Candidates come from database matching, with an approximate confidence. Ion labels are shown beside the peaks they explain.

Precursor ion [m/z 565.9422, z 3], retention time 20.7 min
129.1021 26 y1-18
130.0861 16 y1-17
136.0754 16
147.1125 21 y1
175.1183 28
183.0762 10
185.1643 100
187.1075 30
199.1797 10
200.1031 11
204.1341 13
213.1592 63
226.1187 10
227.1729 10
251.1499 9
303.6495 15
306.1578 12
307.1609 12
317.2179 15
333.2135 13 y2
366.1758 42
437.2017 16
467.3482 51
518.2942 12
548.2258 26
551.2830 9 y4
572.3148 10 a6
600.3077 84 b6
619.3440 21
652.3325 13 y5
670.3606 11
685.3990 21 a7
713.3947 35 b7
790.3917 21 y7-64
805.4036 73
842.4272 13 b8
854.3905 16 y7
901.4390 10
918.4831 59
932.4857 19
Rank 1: LRSDAGLESDTAM(ox)K(cm)K
Confidence in the match: fair
Alternative assignments: none in contention
Observed mass: 1694.805 Da

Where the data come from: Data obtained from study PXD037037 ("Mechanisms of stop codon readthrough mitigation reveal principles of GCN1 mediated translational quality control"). The study's record names Caenorhabditis elegans and Homo sapiens. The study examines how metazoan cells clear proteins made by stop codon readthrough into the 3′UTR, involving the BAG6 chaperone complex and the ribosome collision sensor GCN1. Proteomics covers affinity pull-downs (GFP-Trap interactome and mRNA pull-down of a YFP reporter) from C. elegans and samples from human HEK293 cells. The proteins underwent trypsin digestion. Spectra were acquired by HCD fragmentation; the instrument was Q Exactive HF.